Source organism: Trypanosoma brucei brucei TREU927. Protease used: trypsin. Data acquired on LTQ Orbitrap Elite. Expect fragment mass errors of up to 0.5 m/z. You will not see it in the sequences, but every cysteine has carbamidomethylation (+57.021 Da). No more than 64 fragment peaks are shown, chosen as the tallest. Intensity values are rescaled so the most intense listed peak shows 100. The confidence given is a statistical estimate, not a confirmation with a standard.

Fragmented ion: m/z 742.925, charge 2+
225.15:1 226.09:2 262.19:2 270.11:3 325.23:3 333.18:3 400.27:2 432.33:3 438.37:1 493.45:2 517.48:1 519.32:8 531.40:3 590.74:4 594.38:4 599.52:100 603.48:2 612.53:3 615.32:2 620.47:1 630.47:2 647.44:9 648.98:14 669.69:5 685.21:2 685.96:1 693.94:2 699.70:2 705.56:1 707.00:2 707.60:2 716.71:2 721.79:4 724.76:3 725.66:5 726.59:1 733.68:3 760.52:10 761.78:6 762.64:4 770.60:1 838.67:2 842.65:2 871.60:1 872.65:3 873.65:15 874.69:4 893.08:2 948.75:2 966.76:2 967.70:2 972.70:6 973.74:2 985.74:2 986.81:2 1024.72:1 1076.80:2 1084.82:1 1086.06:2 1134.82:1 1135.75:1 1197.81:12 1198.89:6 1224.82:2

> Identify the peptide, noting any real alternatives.
TSVPQVLLQSVASR
Confidence: 99%

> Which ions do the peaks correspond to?
b3-H2O at 270.11 | y3 at 333.18 | y4 at 432.33 | y5 at 519.32 | b6-H2O at 594.38 | y11++ at 599.52 | b6 at 612.53 | y6-NH3 at 630.47 | y6 at 647.44 | y12++ at 648.98 | b7 at 725.66 | b7 iso1 at 726.59 | y7 at 760.52 | b8 at 838.67 | y8 at 873.65 | y8 iso1 at 874.69 | y9 at 972.70 | y9 iso1 at 973.74 | y11 at 1197.81 | y11 iso1 at 1198.89

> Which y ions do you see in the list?
y3, y4, y5, y6, y7, y8, y9, y11 and y12.

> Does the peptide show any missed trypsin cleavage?
None were missed.

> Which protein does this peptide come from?
Uncharacterized protein (Tb09.211.0950, Q38E61), residues 646 to 659.